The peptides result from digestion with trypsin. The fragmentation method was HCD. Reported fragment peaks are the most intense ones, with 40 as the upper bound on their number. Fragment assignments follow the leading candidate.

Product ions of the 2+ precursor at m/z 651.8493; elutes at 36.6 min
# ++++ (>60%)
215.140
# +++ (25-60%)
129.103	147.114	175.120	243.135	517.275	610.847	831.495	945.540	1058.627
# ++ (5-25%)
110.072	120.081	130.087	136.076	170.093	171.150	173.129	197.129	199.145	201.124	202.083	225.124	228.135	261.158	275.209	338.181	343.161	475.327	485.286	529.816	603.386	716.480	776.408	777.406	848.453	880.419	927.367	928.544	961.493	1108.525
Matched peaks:
y1 147.114
y2 261.158
b2 202.083
y1-H2O 129.103
y1-NH3 130.087
Best match: NSLEEASVLVNK
ID confidence: medium, 65%
Precursor neutral mass: 1301.684 Da
Probable co-eluting peptide: ELLNDLQSLKK (2+, m/z 650.88): b2 243.135, y2 275.209, y4 475.327, y5 603.386, y7 831.495, y8 945.540, y9 1058.627